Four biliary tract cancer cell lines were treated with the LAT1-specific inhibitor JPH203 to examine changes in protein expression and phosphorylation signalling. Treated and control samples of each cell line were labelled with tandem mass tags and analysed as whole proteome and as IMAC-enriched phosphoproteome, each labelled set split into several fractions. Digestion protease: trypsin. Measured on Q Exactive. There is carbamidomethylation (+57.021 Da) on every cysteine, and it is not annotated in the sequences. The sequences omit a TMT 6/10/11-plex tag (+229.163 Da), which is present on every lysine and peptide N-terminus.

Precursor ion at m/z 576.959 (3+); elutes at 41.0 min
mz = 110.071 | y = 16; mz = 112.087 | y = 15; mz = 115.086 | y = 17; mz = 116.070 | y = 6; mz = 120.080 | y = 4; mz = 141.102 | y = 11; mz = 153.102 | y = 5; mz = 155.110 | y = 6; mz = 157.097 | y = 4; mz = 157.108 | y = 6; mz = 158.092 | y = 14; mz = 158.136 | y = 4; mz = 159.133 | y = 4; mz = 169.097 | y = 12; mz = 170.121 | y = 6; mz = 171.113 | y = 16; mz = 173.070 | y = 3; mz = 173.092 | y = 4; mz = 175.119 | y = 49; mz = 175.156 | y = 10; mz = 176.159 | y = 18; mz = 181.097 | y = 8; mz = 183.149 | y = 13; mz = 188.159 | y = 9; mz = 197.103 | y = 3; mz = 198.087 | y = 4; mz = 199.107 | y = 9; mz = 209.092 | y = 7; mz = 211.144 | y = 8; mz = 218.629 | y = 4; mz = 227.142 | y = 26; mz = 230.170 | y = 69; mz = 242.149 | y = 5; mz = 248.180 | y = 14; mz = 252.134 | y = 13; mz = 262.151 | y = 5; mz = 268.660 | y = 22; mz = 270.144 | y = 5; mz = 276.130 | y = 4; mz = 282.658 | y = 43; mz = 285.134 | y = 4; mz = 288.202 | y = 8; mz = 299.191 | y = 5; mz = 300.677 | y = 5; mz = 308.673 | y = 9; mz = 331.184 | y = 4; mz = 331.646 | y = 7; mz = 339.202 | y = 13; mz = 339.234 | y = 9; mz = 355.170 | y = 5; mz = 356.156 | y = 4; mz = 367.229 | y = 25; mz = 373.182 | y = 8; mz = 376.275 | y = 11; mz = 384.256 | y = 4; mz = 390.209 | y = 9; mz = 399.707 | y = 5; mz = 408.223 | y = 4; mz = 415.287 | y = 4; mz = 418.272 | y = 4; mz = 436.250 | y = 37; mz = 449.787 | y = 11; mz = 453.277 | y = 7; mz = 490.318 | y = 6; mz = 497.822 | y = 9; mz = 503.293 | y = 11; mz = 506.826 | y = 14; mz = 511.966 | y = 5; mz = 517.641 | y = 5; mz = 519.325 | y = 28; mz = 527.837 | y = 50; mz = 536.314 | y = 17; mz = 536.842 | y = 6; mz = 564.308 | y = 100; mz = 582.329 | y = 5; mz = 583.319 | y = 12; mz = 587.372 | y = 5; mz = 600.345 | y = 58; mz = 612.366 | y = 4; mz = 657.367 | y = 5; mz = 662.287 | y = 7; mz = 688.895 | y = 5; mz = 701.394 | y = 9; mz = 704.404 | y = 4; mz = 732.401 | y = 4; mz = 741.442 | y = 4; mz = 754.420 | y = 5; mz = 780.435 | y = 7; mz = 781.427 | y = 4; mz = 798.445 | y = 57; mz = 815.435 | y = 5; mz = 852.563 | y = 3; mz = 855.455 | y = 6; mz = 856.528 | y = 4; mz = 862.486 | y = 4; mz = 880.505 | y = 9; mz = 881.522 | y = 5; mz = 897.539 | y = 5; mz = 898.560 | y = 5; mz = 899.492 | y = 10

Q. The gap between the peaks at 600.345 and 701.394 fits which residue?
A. With a residue mass of 101.048, threonine (T) matches the gap of 101.049.

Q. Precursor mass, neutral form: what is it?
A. Multiplying (m/z − 1.00728) by 3 gives a neutral mass of 1727.855 Da.

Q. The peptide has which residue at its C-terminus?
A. Arginine (R)

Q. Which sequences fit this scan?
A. HS[Phospho]QPATPTPLQSR
Probability correct: 99%

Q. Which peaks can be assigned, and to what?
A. 564.31 is b3-H3PO4; 230.17 is intact tag; 600.35 is y5; 798.45 is y7; 175.12 is y1; 282.66 is b3-H3PO4++; 436.25 is b2-H3PO4; 367.23 is b1; 171.11 is int TP-CO; 110.07 is H immonium; 112.09 is R-NH3 immonium; 158.09 is y1-NH3; 252.13 is int PAT-H2O; 183.15 is int PL-CO; 339.20 is int PLQ; 583.32 is y5-NH3; 169.10 is int PA; 503.29 is y4; 141.10 is int PA-CO; 899.49 is y8; 701.39 is y6; 390.21 is y3; 339.23 is a1; 199.11 is int TP; 181.10 is int TP-H2O; 373.18 is y3-NH3; 211.14 is int PL; 780.44 is y7-H2O; 331.65 is b3++; 662.29 is b3; 157.11 is y1-H2O; 582.33 is y5-H2O; 300.68 is y5++; 262.15 is y2; 270.14 is int PAT; 242.15 is int LQ; 781.43 is y7-NH3; 331.18 is b4-H3PO4++; 732.40 is b5-H3PO4; 173.09 is int AT; 218.63 is b2-H3PO4++

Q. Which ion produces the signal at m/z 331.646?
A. The peak at m/z 331.646 is assigned to b3++, which represents the first 3 residues (HSQ), charge 2+.

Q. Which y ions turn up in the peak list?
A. y1, y2, y3, y4, y5, y6, y7 and y8.

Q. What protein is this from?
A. PDZ and LIM domain protein 7 (PDLIM7, Q9NR12), residues 246 to 258.

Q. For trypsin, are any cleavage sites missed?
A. No missed cleavages.